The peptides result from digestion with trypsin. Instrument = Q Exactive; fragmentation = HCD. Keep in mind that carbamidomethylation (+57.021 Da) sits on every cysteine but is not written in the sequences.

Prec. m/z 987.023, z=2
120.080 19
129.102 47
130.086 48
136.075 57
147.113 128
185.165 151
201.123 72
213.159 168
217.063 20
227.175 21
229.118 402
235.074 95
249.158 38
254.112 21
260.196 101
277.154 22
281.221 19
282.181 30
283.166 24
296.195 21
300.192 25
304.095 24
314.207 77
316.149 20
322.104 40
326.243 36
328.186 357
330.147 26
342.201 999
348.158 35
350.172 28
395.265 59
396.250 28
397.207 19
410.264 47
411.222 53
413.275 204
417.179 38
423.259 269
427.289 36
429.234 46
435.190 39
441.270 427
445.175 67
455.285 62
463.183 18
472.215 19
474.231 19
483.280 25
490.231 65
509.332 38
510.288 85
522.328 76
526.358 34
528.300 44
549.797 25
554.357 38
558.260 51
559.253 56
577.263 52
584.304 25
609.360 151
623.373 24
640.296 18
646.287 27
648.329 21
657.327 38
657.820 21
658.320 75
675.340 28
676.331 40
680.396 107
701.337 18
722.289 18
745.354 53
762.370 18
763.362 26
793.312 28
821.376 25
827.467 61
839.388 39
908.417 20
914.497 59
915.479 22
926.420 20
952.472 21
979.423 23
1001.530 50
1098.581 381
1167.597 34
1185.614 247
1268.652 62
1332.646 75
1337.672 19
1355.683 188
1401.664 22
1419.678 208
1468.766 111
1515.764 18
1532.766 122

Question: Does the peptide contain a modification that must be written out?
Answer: Yes, this peptide carries oxidation on M7.

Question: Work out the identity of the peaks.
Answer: 120.08 immonium F; 129.10 y1-H2O+; 130.09 y1-NH3+; 136.08 immonium Y; 147.11 y1+; 185.17 internal LV-CO; 201.12 a2+; 213.16 internal LV; 217.06 internal SM[+15.9949]-H2O; 229.12 b2+; 235.07 internal SM[+15.9949]; 249.16 internal YI-CO; 260.20 y2+; 277.15 internal YI; 282.18 internal VLS-H2O; 300.19 internal VLS; 304.10 internal SM[+15.9949]S-H2O; 314.21 a3+; 322.10 internal SM[+15.9949]S; 326.24 internal LVL; 328.19 internal DLV; 330.15 internal LSM[+15.9949]-H2O; 342.20 b3+; 348.16 internal LSM[+15.9949]; 350.17 internal SVY; 413.28 a4+; 423.26 y3+; 435.19 internal LSM[+15.9949]S; 441.27 b4+; 490.23 internal PSSFA; 522.33 y4+; 526.36 a5+; 549.80 y10++; 554.36 b5+; 577.26 internal PSSFAS; 584.30 y11-H2O++; 609.36 y5+; 623.37 b6-H2O+; 657.82 y12-H2O++; 658.32 y12-NH3++; 680.40 y6+; 701.34 y13-H2O++; 827.47 y7+; 914.50 y8+; 1001.53 y9+; 1098.58 y10+; 1167.60 y11-H2O+; 1185.61 y11+; 1268.65 y12-CH4SO+; 1332.65 y12+; 1355.68 y13-CH4SO+; 1401.66 y13-H2O+; 1419.68 y13+; 1468.77 y14-CH4SO+; 1532.77 y14+

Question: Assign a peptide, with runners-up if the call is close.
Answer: IDLVLSM[+15.9949]SPSSFASVYIK, probability 99%

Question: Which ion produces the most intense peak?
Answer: The m/z 342.201 peak is b3+, meaning the first 3 residues (IDL), charge 1+.

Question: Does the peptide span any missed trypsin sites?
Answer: Missed cleavages: none.

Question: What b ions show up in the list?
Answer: b2, b3, b4 and b5.

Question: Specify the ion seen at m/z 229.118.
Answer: At m/z 229.118: b2+, corresponding to the first 2 residues (ID), charge 1+.